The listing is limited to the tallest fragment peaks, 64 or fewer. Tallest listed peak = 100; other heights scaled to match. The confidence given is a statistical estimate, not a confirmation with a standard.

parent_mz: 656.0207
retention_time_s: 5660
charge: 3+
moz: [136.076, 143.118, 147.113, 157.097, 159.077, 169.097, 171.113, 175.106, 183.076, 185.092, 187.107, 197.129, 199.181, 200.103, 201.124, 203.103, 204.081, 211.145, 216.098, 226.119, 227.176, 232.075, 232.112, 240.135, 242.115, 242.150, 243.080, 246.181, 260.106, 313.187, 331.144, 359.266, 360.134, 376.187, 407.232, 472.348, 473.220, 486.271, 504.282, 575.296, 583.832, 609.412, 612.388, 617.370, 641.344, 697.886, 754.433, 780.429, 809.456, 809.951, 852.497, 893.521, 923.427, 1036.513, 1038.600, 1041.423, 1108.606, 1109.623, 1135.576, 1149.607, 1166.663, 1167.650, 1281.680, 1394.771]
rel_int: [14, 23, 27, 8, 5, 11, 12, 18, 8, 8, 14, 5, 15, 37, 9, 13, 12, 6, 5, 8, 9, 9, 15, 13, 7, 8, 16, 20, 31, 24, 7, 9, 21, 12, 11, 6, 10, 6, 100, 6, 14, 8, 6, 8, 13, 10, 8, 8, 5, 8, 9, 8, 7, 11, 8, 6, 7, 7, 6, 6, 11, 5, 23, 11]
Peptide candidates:
1) VC[+57.0215]AQLIDGAK[+58.0055]NEHLIVK, 0.75
2) something unlisted, 0.25
Fragment matches:
260.106 b2+
147.113 y1+
313.187 AQL internal
1281.680 y11+
360.134 C[+57.0215]AQ internal
246.181 y2+
232.112 a2+
583.832 y10++
641.344 y11++
1166.663 y10+
1394.771 y12+
697.886 y12++
473.220 C[+57.0215]AQL internal
359.266 y3+
852.497 y7+
754.433 y13++
1038.600 y8+
809.951 y14-NH3++
609.412 y5+
331.144 b3+
1109.623 y9+
472.348 y4+
809.456 y14-H2O++

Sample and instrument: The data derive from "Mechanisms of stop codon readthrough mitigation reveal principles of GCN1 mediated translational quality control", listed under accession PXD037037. Species in the dataset: Caenorhabditis elegans and Homo sapiens. Protease for the digest: trypsin. Acquired on Q Exactive HF with HCD.